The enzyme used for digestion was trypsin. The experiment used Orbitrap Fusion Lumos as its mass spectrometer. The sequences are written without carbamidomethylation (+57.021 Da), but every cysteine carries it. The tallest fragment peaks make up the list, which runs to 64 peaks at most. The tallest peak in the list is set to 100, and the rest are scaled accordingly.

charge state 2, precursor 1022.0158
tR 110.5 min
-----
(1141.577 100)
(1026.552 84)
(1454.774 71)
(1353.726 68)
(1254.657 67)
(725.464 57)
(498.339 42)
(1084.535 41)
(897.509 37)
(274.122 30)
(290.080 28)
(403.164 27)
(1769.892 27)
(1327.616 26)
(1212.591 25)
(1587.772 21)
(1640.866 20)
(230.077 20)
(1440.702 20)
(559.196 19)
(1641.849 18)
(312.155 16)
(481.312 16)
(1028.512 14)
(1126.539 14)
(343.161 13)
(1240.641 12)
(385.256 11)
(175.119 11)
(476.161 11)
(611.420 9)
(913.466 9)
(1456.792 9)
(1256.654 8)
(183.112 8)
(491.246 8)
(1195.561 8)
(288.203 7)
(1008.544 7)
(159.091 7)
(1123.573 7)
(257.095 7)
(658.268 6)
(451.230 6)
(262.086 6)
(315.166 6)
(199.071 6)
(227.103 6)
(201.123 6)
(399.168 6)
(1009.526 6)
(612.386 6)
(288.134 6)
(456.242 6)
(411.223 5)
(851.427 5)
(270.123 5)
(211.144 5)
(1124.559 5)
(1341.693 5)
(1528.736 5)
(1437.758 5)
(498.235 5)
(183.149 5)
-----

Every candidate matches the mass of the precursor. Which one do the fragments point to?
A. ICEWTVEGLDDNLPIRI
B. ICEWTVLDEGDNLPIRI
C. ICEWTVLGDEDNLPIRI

B, sequence ICEWTVLDEGDNLPIRI.

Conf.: 99%
Assigned peaks:
* 288.203 = y2
* 498.339 = y4
* 611.420 = y5
* 725.464 = y6
* 897.509 = y8
* 1026.552 = y9
* 1141.577 = y10
* 1254.657 = y11
* 1353.726 = y12
* 1454.774 = y13
* 1640.866 = y14
* 1769.892 = y15
* 274.122 = b2
* 403.164 = b3
* 481.312 = y4-NH3
* 1008.544 = y9-H2O
* 1009.526 = y9-NH3
* 1123.573 = y10-H2O
* 1124.559 = y10-NH3
* 1437.758 = y13-NH3
* 183.112 = internal-TV-H2O
* 183.149 = internal-LP-CO
* 201.123 = internal-TV
* 211.144 = internal-LP
* 230.077 = internal-DN
* 262.086 = internal-CE-CO
* 270.123 = internal-WT-H2O
* 288.134 = internal-WT
* 290.080 = internal-CE
* 343.161 = internal-DNL
* 476.161 = internal-CEW
* 159.091 = imm W